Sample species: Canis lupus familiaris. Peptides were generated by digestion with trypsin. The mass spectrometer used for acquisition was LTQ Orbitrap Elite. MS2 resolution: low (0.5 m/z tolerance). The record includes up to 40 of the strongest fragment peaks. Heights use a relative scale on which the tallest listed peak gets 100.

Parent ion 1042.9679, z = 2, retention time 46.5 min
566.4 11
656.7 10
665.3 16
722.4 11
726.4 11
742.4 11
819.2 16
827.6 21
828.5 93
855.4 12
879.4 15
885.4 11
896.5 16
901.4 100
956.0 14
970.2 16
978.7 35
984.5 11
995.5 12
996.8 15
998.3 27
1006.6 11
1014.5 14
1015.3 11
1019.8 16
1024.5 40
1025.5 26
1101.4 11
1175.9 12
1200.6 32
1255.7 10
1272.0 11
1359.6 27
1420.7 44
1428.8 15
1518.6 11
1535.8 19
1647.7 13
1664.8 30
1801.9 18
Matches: {"(+57.02)-IIHEDGYSEEEC(+57.02)KQYK": "favoured"}
Neutral mass: 2083.921 Da
Assigned peaks:
566.4 11 y4
656.7 10 ?
665.3 16 b5
722.4 11 b6
726.4 11 y5
742.4 11 ?
819.2 16 ?
827.6 21 ?
828.5 93 ?
855.4 12 y6
879.4 15 ?
885.4 11 b7
896.5 16 ?
901.4 100 y14++
956.0 14 ?
970.2 16 ?
978.7 35 ?
984.5 11 y7
995.5 12 ?
996.8 15 ?
998.3 27 ?
1006.6 11 ?
1014.5 14 ?
1015.3 11 ?
1019.8 16 ?
1024.5 40 ?
1025.5 26 ?
1101.4 11 b9
1175.9 12 ?
1200.6 32 y9
1255.7 10 ?
1272.0 11 ?
1359.6 27 b11
1420.7 44 y11
1428.8 15 ?
1518.6 11 y12-NH3
1535.8 19 y12
1647.7 13 b13
1664.8 30 y13
1801.9 18 y14